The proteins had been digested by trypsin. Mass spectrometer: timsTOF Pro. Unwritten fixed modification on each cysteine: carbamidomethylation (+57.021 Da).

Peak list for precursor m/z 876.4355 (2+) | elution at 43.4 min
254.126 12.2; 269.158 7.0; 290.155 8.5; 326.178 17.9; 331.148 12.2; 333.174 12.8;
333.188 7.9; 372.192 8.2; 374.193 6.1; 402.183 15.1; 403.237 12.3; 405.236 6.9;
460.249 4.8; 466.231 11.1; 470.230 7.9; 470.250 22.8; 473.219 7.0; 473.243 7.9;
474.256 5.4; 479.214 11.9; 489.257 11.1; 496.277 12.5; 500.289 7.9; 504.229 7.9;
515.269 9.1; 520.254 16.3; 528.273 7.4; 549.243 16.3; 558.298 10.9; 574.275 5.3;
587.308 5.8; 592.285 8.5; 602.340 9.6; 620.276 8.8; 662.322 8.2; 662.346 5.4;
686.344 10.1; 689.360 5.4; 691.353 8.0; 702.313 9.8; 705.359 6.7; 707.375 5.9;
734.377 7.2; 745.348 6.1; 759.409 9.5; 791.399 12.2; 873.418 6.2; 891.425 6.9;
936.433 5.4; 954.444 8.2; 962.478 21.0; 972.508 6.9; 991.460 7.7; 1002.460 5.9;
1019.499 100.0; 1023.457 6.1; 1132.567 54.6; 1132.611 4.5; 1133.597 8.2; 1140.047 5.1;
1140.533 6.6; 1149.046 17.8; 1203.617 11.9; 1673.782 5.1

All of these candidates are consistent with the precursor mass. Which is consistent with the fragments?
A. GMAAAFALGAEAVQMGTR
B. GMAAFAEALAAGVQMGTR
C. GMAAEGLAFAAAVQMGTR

GMAAAFALGAEAVQMGTR (A).

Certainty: firm, 99%
Fragment assignments: b4 331.148, y3 333.188, b5 402.183, y9-NH3²⁺ 473.219, b6 549.243, y5-H2O 574.275, y5 592.285, b7 620.276, y6 691.353, y8-H2O 873.418, y8 891.425, y9 962.478, y10-NH3 1002.460, y10 1019.499, y11 1132.567, y12 1203.617